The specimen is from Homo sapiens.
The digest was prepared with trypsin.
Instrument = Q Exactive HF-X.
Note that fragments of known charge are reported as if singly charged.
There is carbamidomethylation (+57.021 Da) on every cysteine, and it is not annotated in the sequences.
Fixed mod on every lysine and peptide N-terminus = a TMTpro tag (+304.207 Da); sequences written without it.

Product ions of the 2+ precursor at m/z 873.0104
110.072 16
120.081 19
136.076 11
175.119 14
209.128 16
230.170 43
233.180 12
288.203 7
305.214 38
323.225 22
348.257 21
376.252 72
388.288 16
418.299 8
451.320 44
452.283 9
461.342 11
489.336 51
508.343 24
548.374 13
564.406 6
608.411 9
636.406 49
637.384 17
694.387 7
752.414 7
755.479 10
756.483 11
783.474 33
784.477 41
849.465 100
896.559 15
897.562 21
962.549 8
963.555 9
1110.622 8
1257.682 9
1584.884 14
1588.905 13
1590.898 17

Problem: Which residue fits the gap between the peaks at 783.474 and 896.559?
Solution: The difference is 113.085, which corresponds to leucine or isoleucine (L/I), residue mass 113.084.

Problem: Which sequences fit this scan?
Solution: AIFFLPDEGK (0.99)

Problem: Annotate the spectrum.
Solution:
120.08,imm F
305.21,tag ion
348.26,a1
376.25,b1
451.32,y1
461.34,a2
489.34,b2
508.34,y2
608.41,a3
636.41,b3
637.38,y3
752.41,y4
755.48,a4
783.47,b4
849.47,y5
896.56,b5
962.55,y6
963.56,y6 iso1

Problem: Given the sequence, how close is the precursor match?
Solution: Referenced to the computed m/z of 873.0101, the error is +0.3 ppm.

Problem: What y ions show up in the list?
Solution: y1, y2, y3, y4, y5 and y6.

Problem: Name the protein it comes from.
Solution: Alpha-1-antitrypsin (SERPINA1, P01009), residues 274 to 283.

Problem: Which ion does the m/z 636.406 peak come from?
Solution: That peak, m/z 636.406, is b3: the first 3 residues (AIF), charge 1+.